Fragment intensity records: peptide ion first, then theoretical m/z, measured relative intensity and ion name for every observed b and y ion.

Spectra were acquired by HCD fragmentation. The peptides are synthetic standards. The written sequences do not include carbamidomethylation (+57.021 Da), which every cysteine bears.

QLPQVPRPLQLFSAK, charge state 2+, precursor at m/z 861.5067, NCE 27
147.113,"500" (y1)
218.150,"500" (y2)
242.150,"1100" (b2)
305.182,"900" (y3)
452.250,"500" (y4)
565.334,"300" (y5)
566.330,"500" (b5)
740.935,"9999" (y13²⁺)
752.935,"200" (b13²⁺)
788.454,"300" (b14²⁺)
797.477,"500" (y14²⁺)
903.530,"200" (y8)
1029.620,"200" (b9)
1156.684,"1400" (y10)
1157.679,"600" (b10)
1255.752,"200" (y11)
1270.763,"200" (b11)
1417.831,"400" (b12)
1480.863,"1300" (y13)
1504.863,"300" (b13)
1575.901,"200" (b14)

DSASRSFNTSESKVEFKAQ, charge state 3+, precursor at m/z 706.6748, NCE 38
147.076,"9999" (y1)
203.066,"2199" (b2)
218.114,"3100" (y2)
274.103,"1000" (b3)
346.208,"2199" (y3)
361.135,"300" (b4)
425.245,"300" (y7²⁺)
468.761,"300" (y8²⁺)
483.717,"400" (b9²⁺)
493.277,"2099" (y4)
517.237,"1100" (b5)
604.269,"800" (b6)
622.320,"1300" (y5)
721.388,"1400" (y6)
748.852,"900" (b14²⁺)
751.337,"2199" (b7)
813.374,"900" (b15²⁺)
865.380,"3701" (b8)
936.515,"400" (y8)
966.428,"1000" (b9)
1053.460,"1100" (b10)
1182.502,"2700" (b11)
1269.534,"1300" (b12)

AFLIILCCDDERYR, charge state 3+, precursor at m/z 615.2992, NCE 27
219.113,"3798" (b2)
312.167,"100" (y4²⁺)
332.197,"2800" (b3)
369.680,"100" (y5²⁺)
445.281,"700" (b4)
494.283,"100" (y3)
507.209,"200" (y7²⁺)
558.365,"200" (b5)
587.224,"1600" (y8²⁺)
623.326,"300" (y4)
643.766,"4099" (y9²⁺)
700.308,"9999" (y10²⁺)
738.353,"200" (y5)
756.850,"7499" (y11²⁺)
813.392,"6098" (y12²⁺)
886.927,"100" (y13²⁺)

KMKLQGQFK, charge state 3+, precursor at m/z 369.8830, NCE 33
147.113,"9999" (y1)
240.134,"2500" (y4²⁺)
260.143,"4001" (b2)
294.181,"6501" (y2)
343.705,"1000" (b6²⁺)
424.753,"3501" (y7²⁺)
479.261,"6501" (y4)
490.273,"2001" (y8²⁺)
607.320,"3000" (y5)
720.404,"9999" (y6)
848.499,"3000" (y7)

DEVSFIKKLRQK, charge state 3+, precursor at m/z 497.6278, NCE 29
147.113,"100" (y1)
245.077,"3899" (b2)
336.729,"100" (y5²⁺)
344.145,"300" (b3)
400.777,"300" (y6²⁺)
431.272,"200" (y3)
457.319,"400" (y7²⁺)
530.853,"800" (y8²⁺)
544.357,"400" (y4)
574.369,"6801" (y9²⁺)
623.903,"9999" (y10²⁺)
672.452,"400" (y5)
688.425,"400" (y11²⁺)
800.547,"300" (y6)

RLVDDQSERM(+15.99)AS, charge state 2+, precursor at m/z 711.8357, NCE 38
106.050,"300" (y1)
177.087,"600" (y2)
270.192,"700" (b2)
324.122,"200" (y3)
369.261,"1700" (b3)
407.706,"200" (b7²⁺)
480.223,"400" (y4)
484.288,"8900" (b4)
550.278,"4399" (b9²⁺)
599.315,"9999" (b5)
623.796,"300" (b10²⁺)
659.314,"400" (b11²⁺)
696.298,"200" (y6)
727.373,"1500" (b6)
814.405,"1100" (b7)
824.357,"800" (y7)
939.384,"700" (y8)
943.448,"1999" (b8)
1153.479,"100" (y10)
1246.584,"400" (b10)

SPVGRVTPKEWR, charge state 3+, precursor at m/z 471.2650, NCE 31
175.119,"833" (y1)
185.092,"1667" (b2)
284.160,"238" (b3)
298.679,"238" (b6²⁺)
349.203,"714" (b7²⁺)
358.198,"2261" (y5²⁺)
361.198,"2500" (y2)
408.722,"119" (y6²⁺)
490.241,"1667" (y3)
497.283,"238" (b5)
526.298,"357" (b10²⁺)
564.817,"5357" (y9²⁺)
596.352,"476" (b6)
614.352,"9999" (y10²⁺)
618.336,"833" (y4)
619.338,"595" (b11²⁺)
662.878,"2976" (y11²⁺)
697.399,"953" (b7)
715.389,"2144" (y5)
816.436,"119" (y6)

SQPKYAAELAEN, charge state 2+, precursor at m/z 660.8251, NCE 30
133.061,"9999" (y1)
216.098,"9272" (b2)
262.103,"4062" (y2)
333.140,"2605" (y3)
438.217,"2291" (b8²⁺)
446.225,"937" (y4)
494.759,"2500" (b9²⁺)
530.277,"625" (b10²⁺)
553.280,"1354" (y10²⁺)
594.798,"625" (b11²⁺)
604.309,"833" (b5)
675.346,"1354" (b6)
875.426,"8124" (b8)
988.510,"3542" (b9)
1059.547,"2707" (b10)
1105.552,"4582" (y10)
1188.589,"937" (b11)

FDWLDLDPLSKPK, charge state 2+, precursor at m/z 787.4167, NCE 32
147.113,"400" (y1)
244.166,"3100" (y2)
263.103,"1999" (b2)
372.261,"1200" (y3)
449.182,"5898" (b3)
459.293,"1100" (y4)
506.787,"200" (y9²⁺)
562.266,"900" (b4)
563.329,"600" (y10²⁺)
572.377,"200" (y5)
656.369,"2300" (y11²⁺)
669.429,"9999" (y6)
677.293,"1200" (b5)
713.882,"900" (y12²⁺)
784.456,"2700" (y7)
790.377,"300" (b6)
897.540,"2400" (y8)
905.404,"400" (b7)
1012.567,"6899" (y9)
1125.651,"3401" (y10)
1311.731,"600" (y11)
1426.758,"200" (y12)

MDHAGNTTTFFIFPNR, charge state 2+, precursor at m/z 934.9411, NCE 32
175.119,"2199" (y1)
384.134,"7201" (b3)
386.215,"3899" (y3)
455.171,"3000" (b4)
512.192,"800" (b5)
533.283,"3501" (y4)
626.235,"900" (b6)
646.367,"1100" (y5)
727.283,"500" (b7)
793.436,"1700" (y6)
811.907,"3601" (y14²⁺)
869.421,"400" (y15²⁺)
929.378,"600" (b9)
940.504,"1700" (y7)
1041.552,"1999" (y8)
1076.447,"800" (b10)
1142.599,"3100" (y9)
1223.515,"800" (b11)
1243.647,"2800" (y10)
1336.599,"600" (b12)
1357.690,"1999" (y11)
1414.711,"9999" (y12)
1483.667,"500" (b13)
1485.749,"7201" (y13)